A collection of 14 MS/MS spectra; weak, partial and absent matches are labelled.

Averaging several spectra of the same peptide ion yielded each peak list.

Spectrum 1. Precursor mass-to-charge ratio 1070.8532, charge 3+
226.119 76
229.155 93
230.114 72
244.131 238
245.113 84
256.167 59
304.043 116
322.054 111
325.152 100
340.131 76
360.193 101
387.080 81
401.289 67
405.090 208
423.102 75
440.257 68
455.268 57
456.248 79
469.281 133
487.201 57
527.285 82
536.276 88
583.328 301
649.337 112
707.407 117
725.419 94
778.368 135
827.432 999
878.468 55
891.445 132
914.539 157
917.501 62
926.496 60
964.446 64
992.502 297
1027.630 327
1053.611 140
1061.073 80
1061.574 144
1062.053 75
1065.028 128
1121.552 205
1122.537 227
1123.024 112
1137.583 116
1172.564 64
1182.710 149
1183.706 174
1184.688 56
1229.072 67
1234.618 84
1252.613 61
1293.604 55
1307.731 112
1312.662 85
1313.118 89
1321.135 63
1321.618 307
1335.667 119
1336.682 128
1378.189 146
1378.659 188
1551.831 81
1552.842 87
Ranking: {"EVNLLGQNVN(deam)AWRGENYDGTTGSFADLLR": "70%", "EVNLLGQNVNAWRGEN(deam)YDGTTGSFADLLR": "10%", "EVNLLGQN(deam)VNAWRGENYDGTTGSFADLLR": "5%"}
Localization is not certain.
Taxon: Escherichia coli
Ion assignments under the best match:
401.289  y3
878.468  y8
1137.583  y11
1252.613  y12
1065.028  y19++
1122.537  y20++
1229.072  y22++
1321.618  y24++
1378.189  y25++
456.248  b4
1552.842  b14
1234.618  y12-H2O
1312.662  y24-H2O++
1313.118  y24-NH3++
325.152  b3-H2O
1123.024  y20++ 13C

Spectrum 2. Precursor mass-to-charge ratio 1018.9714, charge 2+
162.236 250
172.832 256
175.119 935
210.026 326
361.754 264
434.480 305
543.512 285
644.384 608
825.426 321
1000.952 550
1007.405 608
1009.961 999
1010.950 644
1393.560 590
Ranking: {"FHGMYQQDDRDIRAER": "60%"}
Ion assignments:
175.119  y1
644.384  y5
1007.405  b8
1393.560  b11
1009.961  precursor-H2O++

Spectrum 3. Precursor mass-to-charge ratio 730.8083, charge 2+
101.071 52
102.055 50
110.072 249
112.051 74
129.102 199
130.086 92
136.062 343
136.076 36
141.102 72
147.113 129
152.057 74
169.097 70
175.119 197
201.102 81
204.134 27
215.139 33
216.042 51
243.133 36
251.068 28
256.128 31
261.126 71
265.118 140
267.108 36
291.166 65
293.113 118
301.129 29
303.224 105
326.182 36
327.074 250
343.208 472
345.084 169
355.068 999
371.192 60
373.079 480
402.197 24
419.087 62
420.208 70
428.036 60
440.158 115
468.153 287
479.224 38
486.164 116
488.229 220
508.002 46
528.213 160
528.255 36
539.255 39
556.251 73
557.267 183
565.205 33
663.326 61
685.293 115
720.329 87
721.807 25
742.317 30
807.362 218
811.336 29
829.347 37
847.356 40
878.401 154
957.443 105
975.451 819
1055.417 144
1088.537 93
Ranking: {"EY(ph)LPASYHEGSK": "99%"}
Cleavages seen: 9 of 11 | Taxon: Escherichia coli
Ion assignments:
147.113  y1
291.166  y3
420.208  y4
557.267  y5
720.329  y6
807.362  y7
878.401  y8
975.451  y9
488.229  y9++
1088.537  y10
373.079  b2
486.164  b3
129.102  y1-H2O
130.086  y1-NH3
402.197  y4-H2O
539.255  y5-H2O
957.443  y9-H2O
479.224  y9-H2O++
355.068  b2-H2O
468.153  b3-H2O
565.205  b4-H2O
102.055  a1
345.084  a2
721.807  precursor-H2O++
141.102  internal PA-CO
169.097  internal PA
256.128  internal PAS
267.108  internal HE
301.129  internal YH
556.251  internal PASYH
685.293  internal PASYHE
110.072  immonium H
136.076  immonium Y
216.042  immonium Y(ph)

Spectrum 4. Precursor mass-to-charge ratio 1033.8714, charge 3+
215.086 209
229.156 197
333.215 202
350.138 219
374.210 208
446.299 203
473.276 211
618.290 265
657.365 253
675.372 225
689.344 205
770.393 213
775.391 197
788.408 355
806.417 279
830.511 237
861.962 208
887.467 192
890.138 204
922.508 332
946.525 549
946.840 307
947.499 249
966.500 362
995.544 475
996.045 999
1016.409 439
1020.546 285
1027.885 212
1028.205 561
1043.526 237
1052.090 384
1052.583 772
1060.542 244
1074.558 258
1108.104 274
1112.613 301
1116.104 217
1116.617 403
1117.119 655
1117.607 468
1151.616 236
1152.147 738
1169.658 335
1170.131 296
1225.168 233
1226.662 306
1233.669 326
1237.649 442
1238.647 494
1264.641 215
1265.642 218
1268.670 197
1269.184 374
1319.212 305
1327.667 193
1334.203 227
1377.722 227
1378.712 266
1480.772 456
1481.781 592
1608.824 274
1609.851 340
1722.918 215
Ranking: {"FDSLGNKNALFGIIQ(deam)GSVYEDLRDISVK": "80%", "FDSLGNKN(deam)ALFGIIQGSVYEDLRDISVK": "15%"}
Localization is not certain.
Taxon: Escherichia coli
Ion assignments under the best match:
333.215  y3
446.299  y4
830.511  y7
473.276  y8++
1237.649  y10
1480.772  y13
1609.851  y14
1722.918  y15
861.962  y15++
1020.546  y18++
1112.613  y20++
1233.669  y22++
1319.212  y24++
946.525  y26+++
350.138  b3
1060.542  b10
1264.641  b12
1377.722  b13
1327.667  b24++
229.156  y2-NH3
1225.168  y22-NH3++
1043.526  b10-NH3
1027.885  precursor-H2O+++
1028.205  precursor-NH3+++
1238.647  y10 13C
1265.642  b12 13C
1378.712  b13 13C
1481.781  y13 13C

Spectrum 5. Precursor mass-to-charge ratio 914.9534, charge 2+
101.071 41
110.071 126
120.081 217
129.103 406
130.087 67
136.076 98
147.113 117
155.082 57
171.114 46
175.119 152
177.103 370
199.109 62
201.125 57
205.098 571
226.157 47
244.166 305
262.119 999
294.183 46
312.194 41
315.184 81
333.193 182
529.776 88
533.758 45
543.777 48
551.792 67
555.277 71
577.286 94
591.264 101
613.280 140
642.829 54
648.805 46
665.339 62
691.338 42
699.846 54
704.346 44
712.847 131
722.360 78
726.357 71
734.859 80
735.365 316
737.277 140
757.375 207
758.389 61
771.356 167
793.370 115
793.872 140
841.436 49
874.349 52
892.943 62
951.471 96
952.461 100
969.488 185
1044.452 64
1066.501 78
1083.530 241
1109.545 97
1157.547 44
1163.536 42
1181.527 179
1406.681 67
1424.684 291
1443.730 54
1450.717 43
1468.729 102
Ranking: {"GFGVPTLIAVHPENDPK with a potassium ion in place of a proton (+37.956 Da) (unlocalised)": "99%"}
Taxon: Escherichia coli
Ion assignments:
147.113  y1
244.166  y2
874.349  y7
1044.452  y9
1157.547  y10
1468.729  y13
734.859  y13++
205.098  b2
262.119  b3
793.370  b15++
129.103  y1-H2O
130.087  y1-NH3
226.157  y2-H2O
1450.717  y13-H2O
726.357  y13-NH3++
177.103  a2
171.114  internal AV
199.109  internal PT
294.183  internal PTL-H2O
312.194  internal PTL
110.071  immonium H
120.081  immonium F
793.872  b15++ 13C

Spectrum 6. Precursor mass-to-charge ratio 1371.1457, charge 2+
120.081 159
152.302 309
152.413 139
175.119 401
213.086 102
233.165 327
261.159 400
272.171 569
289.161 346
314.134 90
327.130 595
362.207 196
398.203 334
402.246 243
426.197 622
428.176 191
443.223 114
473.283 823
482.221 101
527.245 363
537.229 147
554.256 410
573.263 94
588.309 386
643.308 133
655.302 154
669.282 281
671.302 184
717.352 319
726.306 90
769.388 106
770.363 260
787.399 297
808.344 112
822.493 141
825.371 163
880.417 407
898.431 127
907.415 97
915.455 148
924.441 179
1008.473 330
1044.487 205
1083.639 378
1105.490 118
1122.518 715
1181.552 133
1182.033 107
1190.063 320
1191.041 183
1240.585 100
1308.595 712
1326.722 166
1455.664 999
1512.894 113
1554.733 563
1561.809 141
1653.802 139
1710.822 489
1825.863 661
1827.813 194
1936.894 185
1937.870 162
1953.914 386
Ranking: {"FITPDN(deam)VQN(deam)GVVFWNQYEDALNR": "98%"}
Cleavages seen: 18 of 22 | Taxon: Escherichia coli
Ion assignments:
175.119  y1
289.161  y2
402.246  y3
473.283  y4
588.309  y5
717.352  y6
880.417  y7
1008.473  y8
1122.518  y9
1308.595  y10
1455.664  y11
1554.733  y12
1653.802  y13
1710.822  y14
1825.863  y15
1953.914  y16
261.159  b2
362.207  b3
1105.490  y9-NH3
1936.894  y16-NH3
1182.033  y20-NH3++
671.302  b6-H2O
898.431  b8-H2O
233.165  a2
213.086  internal PD
314.134  internal TPD
120.081  immonium F
1937.870  y16-NH3 13C

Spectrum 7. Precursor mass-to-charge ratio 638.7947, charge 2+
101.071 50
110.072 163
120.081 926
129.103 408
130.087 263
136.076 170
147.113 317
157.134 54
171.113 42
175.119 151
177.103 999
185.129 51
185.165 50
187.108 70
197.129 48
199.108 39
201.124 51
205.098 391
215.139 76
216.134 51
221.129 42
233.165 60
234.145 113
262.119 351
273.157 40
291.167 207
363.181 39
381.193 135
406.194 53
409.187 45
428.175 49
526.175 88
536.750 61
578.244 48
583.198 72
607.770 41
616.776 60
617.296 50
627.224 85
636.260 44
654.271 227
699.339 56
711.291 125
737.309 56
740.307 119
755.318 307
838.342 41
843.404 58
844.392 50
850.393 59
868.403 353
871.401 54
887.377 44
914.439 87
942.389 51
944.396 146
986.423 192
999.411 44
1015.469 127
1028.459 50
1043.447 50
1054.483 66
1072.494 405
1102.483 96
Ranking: {"GFGFITPEDGSK + a sodium ion in place of a proton (+21.982 Da) (site open)": "99%"}
Taxon: Escherichia coli
Ion assignments:
147.113  y1
234.145  y2
291.167  y3
406.194  y4
654.271  y6
755.318  y7
868.403  y8
1015.469  y9
1072.494  y10
536.750  y10++
205.098  b2
262.119  b3
409.187  b4
871.401  b8
986.423  b9
1043.447  b10
129.103  y1-H2O
130.087  y1-NH3
216.134  y2-H2O
273.157  y3-H2O
636.260  y6-H2O
737.309  y7-H2O
850.393  y8-H2O
1054.483  y10-H2O
177.103  a2
381.193  a4
843.404  a8
171.113  internal TP-CO
197.129  internal IT-H2O
199.108  internal TP
215.139  internal IT
120.081  immonium F

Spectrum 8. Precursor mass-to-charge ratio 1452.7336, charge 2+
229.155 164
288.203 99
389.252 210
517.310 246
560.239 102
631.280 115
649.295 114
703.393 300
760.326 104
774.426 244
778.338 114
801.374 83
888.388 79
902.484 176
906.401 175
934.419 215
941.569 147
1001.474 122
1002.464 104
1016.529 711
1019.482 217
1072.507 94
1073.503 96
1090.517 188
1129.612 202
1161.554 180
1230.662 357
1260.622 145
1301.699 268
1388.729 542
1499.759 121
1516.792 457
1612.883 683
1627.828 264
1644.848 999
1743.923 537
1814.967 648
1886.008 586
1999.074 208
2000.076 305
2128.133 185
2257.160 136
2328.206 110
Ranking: {"FASGSQAEQLAAVQQSATINQAWQTLR": "99%"}
Cleavages seen: 17 of 26 | Taxon: Escherichia coli
Ion assignments:
288.203  y2
389.252  y3
517.310  y4
703.393  y5
774.426  y6
902.484  y7
1016.529  y8
1129.612  y9
1230.662  y10
1301.699  y11
1644.848  y14
1743.923  y15
1814.967  y16
1886.008  y17
1999.074  y18
649.295  b7
778.338  b8
906.401  b9
1019.482  b10
1090.517  b11
1161.554  b12
1260.622  b13
1627.828  y14-NH3
631.280  b7-H2O
760.326  b8-H2O
888.388  b9-H2O
1001.474  b10-H2O
1002.464  b10-NH3
1072.507  b11-H2O
1073.503  b11-H2O 13C
2000.076  y18 13C

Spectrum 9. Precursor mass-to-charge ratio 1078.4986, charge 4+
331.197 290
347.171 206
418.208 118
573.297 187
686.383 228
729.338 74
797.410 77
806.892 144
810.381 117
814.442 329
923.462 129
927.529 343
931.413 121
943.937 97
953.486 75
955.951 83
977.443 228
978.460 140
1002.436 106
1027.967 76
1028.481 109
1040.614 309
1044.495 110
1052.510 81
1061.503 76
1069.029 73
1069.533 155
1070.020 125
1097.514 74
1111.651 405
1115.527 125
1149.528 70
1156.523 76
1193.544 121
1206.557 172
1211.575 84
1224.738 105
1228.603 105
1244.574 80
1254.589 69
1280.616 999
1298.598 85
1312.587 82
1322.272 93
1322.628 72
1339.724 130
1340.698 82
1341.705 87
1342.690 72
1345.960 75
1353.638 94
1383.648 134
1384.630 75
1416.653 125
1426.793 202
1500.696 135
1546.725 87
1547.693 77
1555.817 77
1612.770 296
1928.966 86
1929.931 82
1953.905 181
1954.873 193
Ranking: {"FQAAMLAADDDRHITTEIAN(deam)ATPFYYAEDDHQQYLHK": "90%"}
Cleavages seen: 13 of 36 | Taxon: Escherichia coli
Ion assignments:
953.486  y7
1312.587  y10
1383.648  y11
1546.725  y12
1953.905  y15
977.443  y15++
1027.967  y16++
1156.523  y19++
1193.544  y30+++
1298.598  y33+++
1322.272  y34+++
1345.960  y35+++
347.171  b3
418.208  b4
943.937  b17++
729.338  b20+++
1028.481  y16++ 13C
1322.628  y34+++ 13C
1384.630  y11 13C

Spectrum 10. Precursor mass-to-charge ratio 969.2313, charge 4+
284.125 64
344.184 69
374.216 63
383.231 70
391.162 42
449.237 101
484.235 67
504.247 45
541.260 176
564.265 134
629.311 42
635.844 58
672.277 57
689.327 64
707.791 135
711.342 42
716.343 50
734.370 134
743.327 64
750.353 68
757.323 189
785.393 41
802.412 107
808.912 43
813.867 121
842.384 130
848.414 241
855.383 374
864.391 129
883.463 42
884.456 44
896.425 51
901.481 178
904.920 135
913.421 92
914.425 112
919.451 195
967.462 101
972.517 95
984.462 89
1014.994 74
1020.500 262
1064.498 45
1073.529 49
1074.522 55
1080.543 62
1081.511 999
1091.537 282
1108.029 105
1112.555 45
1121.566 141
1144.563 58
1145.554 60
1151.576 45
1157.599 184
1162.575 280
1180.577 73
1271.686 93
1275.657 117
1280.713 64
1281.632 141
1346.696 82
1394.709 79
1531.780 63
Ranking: {"FAGDLGQLVAGQIM(ox)QSPAGQTQQGQALAATANGIDSNTK": "99%"}
Cleavages seen: 19 of 38 | Taxon: Escherichia coli
Ion assignments:
449.237  y4
564.265  y5
734.370  y7
848.414  y8
919.451  y9
1020.500  y10
1091.537  y11
1162.575  y12
1275.657  y13
1346.696  y14
1531.780  y16
1121.566  y23++
391.162  b4
504.247  b5
689.327  b7
802.412  b8
901.481  b9
972.517  b10
1157.599  b12
1073.529  y11-H2O
1144.563  y12-H2O
1145.554  y12-NH3
1112.555  y23-H2O++
785.393  b8-NH3
883.463  b9-H2O
884.456  b9-NH3
1074.522  y11-H2O 13C

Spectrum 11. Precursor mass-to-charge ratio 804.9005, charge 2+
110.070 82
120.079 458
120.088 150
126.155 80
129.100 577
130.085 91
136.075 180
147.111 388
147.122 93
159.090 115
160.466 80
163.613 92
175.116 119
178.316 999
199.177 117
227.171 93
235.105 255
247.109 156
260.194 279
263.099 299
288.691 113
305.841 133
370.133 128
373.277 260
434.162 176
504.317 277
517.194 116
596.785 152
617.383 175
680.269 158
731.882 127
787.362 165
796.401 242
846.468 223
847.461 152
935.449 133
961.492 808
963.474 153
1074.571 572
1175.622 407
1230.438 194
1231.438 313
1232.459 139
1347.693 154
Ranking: {"FN(deam)GNTLDNDIMLIK": "98%"}
Cleavages seen: 9 of 13
Ion assignments:
147.111  y1
260.194  y2
373.277  y3
504.317  y4
846.468  y7
961.492  y8
1074.571  y9
1175.622  y10
263.099  b2
434.162  b4
129.100  y1-H2O
130.085  y1-NH3
517.194  b5-H2O
235.105  a2
199.177  internal LI-CO
227.171  internal LI
120.079  immonium F
847.461  y7 13C

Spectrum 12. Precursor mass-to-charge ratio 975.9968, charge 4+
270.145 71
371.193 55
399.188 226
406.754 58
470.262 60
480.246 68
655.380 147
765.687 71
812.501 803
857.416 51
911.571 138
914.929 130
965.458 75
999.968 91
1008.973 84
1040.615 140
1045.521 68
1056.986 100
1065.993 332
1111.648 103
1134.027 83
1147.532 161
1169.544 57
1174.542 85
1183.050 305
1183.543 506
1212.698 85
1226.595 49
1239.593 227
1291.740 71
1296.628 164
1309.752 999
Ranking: {"FAGDLFHTRPLEEEADTSN(deam)YALIPTAEVPLTNLVR": "90%"}
Cleavages seen: 13 of 34 | Taxon: Escherichia coli
Ion assignments:
812.501  y7
406.754  y7++
911.571  y8
1040.615  y9
1111.648  y10
1212.698  y11
1309.752  y12
655.380  y12++
1045.521  b9
857.416  b15++
914.929  b16++
965.458  b17++
1008.973  b18++
765.687  b20+++
1183.543  b21++
1296.628  b23++
1291.740  y12-H2O
999.968  b18-H2O++
1174.542  b21-H2O++
270.145  internal PTA
399.188  internal PTAE

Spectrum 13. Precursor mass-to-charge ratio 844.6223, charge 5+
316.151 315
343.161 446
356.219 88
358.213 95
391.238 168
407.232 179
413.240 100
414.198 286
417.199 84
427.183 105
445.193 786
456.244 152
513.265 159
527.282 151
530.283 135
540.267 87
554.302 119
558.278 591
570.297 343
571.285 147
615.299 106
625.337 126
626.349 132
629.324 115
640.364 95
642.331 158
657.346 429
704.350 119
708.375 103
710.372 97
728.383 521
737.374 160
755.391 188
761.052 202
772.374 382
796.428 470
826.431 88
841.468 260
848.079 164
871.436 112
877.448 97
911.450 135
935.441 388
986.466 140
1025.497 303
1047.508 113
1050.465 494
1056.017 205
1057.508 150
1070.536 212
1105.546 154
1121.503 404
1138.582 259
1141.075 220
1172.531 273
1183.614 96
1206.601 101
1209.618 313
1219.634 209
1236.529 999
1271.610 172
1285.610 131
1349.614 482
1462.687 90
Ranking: {"ETC(cam)HEVLKELGTKDDLLEVAMELENIALNDPYFIEK": "90%"}
Cleavages seen: 9 of 35 | Taxon: Escherichia coli
Ion assignments:
796.428  y6
911.450  y7
1025.497  y8
1138.582  y9
1209.618  y10
1056.017  b18++
704.350  b18+++
1105.546  b19++
737.374  b19+++
1141.075  b20++
761.052  b20+++
1206.601  b21++
1047.508  b18-NH3++
343.161  internal LND
356.219  internal LLE
413.240  internal LEVA
414.198  internal ALND

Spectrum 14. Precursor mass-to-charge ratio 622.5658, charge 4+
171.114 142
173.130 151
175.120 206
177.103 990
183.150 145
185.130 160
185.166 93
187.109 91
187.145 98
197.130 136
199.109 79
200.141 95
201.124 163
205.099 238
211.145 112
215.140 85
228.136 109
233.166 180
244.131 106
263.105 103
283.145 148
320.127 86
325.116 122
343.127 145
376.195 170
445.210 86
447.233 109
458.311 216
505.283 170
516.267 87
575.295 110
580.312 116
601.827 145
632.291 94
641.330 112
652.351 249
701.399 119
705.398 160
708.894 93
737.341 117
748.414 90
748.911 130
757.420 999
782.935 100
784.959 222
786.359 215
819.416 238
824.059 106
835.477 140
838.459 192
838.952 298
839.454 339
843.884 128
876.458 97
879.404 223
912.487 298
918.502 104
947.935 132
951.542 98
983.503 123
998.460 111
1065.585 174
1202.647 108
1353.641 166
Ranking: {"GFDGSTVFYPLTHNLHQDGILR": "60%", "GFDGSTVFYPLTHNLHQN(deam)GILR": "30%"}
Ion assignments under the best match:
175.120  y1
458.311  y4
701.399  y6
838.459  y7
951.542  y8
1065.585  y9
1202.647  y10
601.827  y10++
652.351  y11++
708.894  y12++
757.420  y13++
505.283  y13+++
838.952  y14++
912.487  y15++
205.099  b2
320.127  b3
748.414  y13-H2O++
748.911  y13-NH3++
177.103  a2
171.114  internal GI
173.130  internal TV-CO
183.150  internal PL-CO
187.145  internal LT-CO
197.130  internal LT-H2O
200.141  internal NL-CO
201.124  internal TV
211.145  internal PL
215.140  internal LT
228.136  internal NL
263.105  internal FD
839.454  y14++ 13C

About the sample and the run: Species: Escherichia coli. How were the ions fragmented? By HCD.